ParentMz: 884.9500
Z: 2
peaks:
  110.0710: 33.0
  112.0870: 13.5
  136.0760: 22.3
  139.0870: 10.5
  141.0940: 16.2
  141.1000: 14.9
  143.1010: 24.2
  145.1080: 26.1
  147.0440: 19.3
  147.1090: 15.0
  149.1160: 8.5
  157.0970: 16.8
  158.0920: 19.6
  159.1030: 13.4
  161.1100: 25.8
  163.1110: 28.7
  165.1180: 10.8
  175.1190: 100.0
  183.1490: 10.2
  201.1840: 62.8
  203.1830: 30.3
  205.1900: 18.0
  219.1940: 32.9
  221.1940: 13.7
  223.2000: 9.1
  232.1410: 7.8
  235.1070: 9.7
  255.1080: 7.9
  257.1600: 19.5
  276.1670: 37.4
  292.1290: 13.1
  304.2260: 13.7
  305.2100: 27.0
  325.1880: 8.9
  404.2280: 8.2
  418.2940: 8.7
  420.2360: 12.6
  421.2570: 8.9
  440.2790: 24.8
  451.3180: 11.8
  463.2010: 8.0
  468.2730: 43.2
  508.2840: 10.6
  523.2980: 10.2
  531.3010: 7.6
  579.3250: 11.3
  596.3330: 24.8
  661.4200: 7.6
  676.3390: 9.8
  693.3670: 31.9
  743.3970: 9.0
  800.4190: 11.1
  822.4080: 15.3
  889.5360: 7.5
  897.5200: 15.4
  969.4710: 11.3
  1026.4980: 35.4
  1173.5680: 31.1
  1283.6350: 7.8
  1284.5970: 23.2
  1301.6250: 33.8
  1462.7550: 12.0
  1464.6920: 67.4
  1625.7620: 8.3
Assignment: (+304.21)-YQFGFENASFVR (confidence 99%)
Molecular formula: C76[13C]7H117N20[15N]O22 | Calculated monoisotopic mass: 1767.8887 Da | Precursor mass error: -1.9 ppm | Share of listed intensity explained: 44% | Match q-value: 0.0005 | Protein: PX domain-containing protein (PTTT1_LOCUS30110, A0A8J9TFF4) | Position in protein: 319-330 | Protein's organism: Phaeodactylum tricornutum
Peak identities:
  175.1190 y1
  468.2730 b1
  1026.4980 y9
  1301.6250 y11
  693.3670 y6
  1173.5680 y10
  305.2100 whole tag
  440.2790 a1
  596.3330 b2
  1284.5970 y11-NH3
  136.0760 Imm-Y
  158.0920 y1-NH3
  257.1600 y2-NH3
  822.4080 y7
  112.0870 Imm-R-NH3
  969.4710 y8
  579.3250 y5
  800.4190 b4
  508.2840 y4
  676.3390 y6-NH3
  235.1070 internal SF
  743.3970 b3
  421.2570 y3
  404.2280 y3-NH3
  1283.6350 y11-H2O

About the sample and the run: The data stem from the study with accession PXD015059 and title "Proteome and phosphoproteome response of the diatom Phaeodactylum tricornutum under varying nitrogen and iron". Sample origin: Phaeodactylum tricornutum. Conditions of this sample: material: cells. Enzymatic digestion was performed using trypsin. Acquisition was done on LTQ Orbitrap Velos.